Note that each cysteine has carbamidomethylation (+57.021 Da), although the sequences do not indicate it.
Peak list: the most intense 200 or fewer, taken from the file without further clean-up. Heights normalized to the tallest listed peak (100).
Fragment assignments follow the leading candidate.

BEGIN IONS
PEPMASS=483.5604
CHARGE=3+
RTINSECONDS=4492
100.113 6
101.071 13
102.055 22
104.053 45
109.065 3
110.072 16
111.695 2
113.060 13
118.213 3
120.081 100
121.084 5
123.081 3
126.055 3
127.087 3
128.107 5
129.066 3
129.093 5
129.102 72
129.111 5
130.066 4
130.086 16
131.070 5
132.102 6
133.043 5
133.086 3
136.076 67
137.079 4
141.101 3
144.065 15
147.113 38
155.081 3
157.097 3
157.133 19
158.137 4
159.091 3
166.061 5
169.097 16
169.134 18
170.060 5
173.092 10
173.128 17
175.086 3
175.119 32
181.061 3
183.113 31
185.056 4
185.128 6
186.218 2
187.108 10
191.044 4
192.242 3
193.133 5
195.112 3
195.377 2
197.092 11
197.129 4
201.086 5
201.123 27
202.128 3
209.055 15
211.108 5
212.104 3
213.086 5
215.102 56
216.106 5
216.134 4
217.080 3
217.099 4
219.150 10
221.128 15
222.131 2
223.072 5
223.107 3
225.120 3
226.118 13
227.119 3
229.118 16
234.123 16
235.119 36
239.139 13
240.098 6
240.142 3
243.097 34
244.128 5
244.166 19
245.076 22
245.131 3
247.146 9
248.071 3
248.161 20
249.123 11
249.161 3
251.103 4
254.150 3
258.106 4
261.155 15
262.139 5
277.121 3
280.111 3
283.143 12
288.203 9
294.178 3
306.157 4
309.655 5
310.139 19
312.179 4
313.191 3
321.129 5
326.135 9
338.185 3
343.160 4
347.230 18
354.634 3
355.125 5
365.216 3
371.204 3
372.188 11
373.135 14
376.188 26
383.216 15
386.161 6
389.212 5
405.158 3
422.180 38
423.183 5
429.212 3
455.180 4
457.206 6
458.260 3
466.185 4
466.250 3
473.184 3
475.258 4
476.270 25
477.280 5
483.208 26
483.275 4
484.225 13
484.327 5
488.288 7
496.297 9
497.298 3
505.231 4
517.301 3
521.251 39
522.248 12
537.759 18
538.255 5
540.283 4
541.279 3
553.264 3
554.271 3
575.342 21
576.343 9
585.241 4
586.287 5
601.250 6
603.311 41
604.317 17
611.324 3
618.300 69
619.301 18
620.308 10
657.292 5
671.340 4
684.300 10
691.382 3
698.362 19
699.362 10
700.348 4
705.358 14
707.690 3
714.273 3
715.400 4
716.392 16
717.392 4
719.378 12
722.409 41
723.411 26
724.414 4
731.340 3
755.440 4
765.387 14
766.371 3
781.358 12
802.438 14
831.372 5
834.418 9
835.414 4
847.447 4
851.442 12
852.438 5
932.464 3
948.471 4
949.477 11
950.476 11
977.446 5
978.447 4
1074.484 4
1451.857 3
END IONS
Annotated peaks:
175.119 → y1
422.180 → y3
521.251 → y4
618.300 → y5
309.655 → y5++
977.446 → y8
1074.484 → y9
537.759 → y9++
684.300 → b6
831.372 → b7
405.158 → y3-NH3
310.139 → internal-PPD
457.206 → internal-PPDF
104.053 → imm(M)
120.081 → imm(F)
133.043 → imm(C(cam))
121.084 → imm(F) M+1
423.183 → y3 M+1
619.301 → y5 M+1
620.308 → y5 M+2
978.447 → y8 M+1
Peptide: MDKPPDFPVSCR
Match probability: 99%
Elemental formula: C62H97N17O19S2 | Calculated monoisotopic mass: 1447.6588 Da | Precursor error: +0.4 ppm | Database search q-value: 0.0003 | Protein match: Katanin p60 ATPase-containing subunit A-like 1 (Katnal1, Q8K0T4) | Organism: Mus musculus | Precursor neutral mass: 1447.659 Da | Order taken from the database: M1-K3, P5-D6, S10-C11

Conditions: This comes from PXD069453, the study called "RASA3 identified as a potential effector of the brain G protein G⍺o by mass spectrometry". In terms of species, the sample is from Mus musculus. Sample details: material: whole brain lysate immunoprecipitate; treatment: control IgG IP; extract: gel plug in-gel tryptic digest. The enzyme used for digestion was trypsin. Mass spectrometer Q Exactive Plus, fragmentation HCD.